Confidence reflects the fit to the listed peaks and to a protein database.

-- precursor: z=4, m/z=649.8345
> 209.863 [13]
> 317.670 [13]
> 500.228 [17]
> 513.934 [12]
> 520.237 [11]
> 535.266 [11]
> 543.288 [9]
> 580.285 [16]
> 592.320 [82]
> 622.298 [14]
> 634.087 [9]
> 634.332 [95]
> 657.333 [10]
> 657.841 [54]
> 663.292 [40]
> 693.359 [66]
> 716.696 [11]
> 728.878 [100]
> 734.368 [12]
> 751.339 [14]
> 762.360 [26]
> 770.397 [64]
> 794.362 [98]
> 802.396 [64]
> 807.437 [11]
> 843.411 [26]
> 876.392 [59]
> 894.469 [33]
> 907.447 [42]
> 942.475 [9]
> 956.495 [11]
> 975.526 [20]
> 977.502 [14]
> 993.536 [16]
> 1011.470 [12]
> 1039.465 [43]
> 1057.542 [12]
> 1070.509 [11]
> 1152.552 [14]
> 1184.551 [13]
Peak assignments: 592.320 -> y9++, 657.841 -> y10++ +M, 693.359 -> y11++ +A, 728.878 -> y12++ +A, 802.396 -> y13++ +M(ox), 535.266 -> y13+++, 807.437 -> b8, 894.469 -> b9 +S, 993.536 -> b10 +V, 770.397 -> y13-CH4SO++, 843.411 -> y14-NH3++, 975.526 -> b10-H2O
Best match: GITLHGIDSVM(ox)AAMPLREQAWQR
Assignment confidence: fairly high, 90%
Modifications: oxidation on M11
Mass error: +1.5 ppm
Bonds covered: 7 of 22
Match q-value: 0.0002
Measured neutral mass: 2595.309 Da
Stretches of unproven order: G1-D8, P15-R23
Another precursor seems to contribute: RMPDYVNYIC(cam)PQFSR, 3+, precursor 649.31. Ions: 500.228 -> b4, 634.332 -> y5, 663.292 -> b5, 762.360 -> b6, 794.362 -> y6, 907.447 -> y7, 1039.465 -> b8, 1070.509 -> y8, 1152.552 -> b9, 1184.551 -> y9

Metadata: The origin of the sample is Cupriavidus necator H16. Sample conditions: strain: H16 (DSM 428); genome: GCA_000009285.2; material: whole cells; setting: chemostat steady state; medium: minimal medium, ammonium limitation (fructose carbon source); dilution rate: 0.25 per hour. The sample was digested using trypsin. MS instrument: Q Exactive HF | fragmentation: HCD.